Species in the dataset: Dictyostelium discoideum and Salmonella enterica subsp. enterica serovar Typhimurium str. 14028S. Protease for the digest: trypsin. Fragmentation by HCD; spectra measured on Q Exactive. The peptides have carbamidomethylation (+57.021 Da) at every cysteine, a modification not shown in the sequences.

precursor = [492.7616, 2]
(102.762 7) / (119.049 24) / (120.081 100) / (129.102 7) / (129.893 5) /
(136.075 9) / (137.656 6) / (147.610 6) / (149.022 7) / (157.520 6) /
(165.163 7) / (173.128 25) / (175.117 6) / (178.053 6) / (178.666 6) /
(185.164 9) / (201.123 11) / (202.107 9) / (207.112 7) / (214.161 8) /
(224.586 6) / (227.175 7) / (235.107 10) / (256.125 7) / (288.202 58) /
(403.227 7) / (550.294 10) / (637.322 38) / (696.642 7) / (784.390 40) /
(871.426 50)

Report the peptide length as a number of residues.
8 residues.

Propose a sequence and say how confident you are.
- LSFSFDLR [99%]

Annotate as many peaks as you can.
- 175.117: y1
- 288.202: y2
- 403.227: y3
- 550.294: y4
- 637.322: y5
- 784.390: y6
- 871.426: y7
- 201.123: b2
- 173.128: a2
- 207.112: internal SF-CO
- 235.107: internal SF
- 120.081: imm. F